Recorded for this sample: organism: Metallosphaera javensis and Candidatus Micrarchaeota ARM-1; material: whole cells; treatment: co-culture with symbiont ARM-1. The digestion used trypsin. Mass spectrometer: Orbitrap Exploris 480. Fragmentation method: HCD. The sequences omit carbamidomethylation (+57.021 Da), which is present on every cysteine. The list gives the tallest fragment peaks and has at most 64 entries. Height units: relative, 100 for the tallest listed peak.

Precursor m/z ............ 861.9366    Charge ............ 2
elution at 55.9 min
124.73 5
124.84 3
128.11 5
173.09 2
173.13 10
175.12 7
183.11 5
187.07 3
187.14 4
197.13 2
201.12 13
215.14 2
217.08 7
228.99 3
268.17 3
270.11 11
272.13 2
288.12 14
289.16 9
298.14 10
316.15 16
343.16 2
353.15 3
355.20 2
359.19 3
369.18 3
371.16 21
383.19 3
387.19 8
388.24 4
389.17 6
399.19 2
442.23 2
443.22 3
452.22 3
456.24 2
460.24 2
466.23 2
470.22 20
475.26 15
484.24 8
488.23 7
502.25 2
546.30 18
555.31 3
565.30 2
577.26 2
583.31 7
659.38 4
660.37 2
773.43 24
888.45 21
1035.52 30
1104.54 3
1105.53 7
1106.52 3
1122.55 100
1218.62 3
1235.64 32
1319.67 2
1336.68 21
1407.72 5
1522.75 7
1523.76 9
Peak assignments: 1122.55 [y10]; 1235.64 [y11]; 1035.52 [y9]; 773.43 [y7]; 1336.68 [y12]; 888.45 [y8]; 470.22 [b5-H2O]; 546.30 [y5]; 316.15 [b3]; 475.26 [y4]; 288.12 [int. TDA]; 201.12 [b2]; 270.11 [int. TDA-H2O]; 298.14 [b3-H2O]; 173.13 [a2]; 1523.76 [y14+i]; 289.16 [y2]; 387.19 [b4]; 488.23 [b5]; 583.31 [b6-H2O]; 1522.75 [y14]; 175.12 [y1]; 217.08 [int. TD]; 1105.53 [y10-NH3]; 389.17 [int. TDAT]; 183.11 [b2-H2O]; 1407.72 [y13]; 659.38 [y6]; 187.14 [int. TI-CO]; 1104.54 [y10-H2O]; 359.19 [a4]; 187.07 [int. DA]; 369.18 [b4-H2O]; 215.14 [int. TI]; 173.09 [int. AT]; 272.13 [y2-NH3]; 460.24 [a5]; 343.16 [int. DNI]; 197.13 [int. TI-H2O]
Suggested sequence: VTDATISFDNIASVNR (confidence 0.99)
Chemical formula: C73H119N21O27; Monoisotopic mass: 1721.8584 Da; Precursor mass error: +0.1 ppm; Intensity explained: 83%; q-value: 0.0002; Measured neutral mass: 1721.859 Da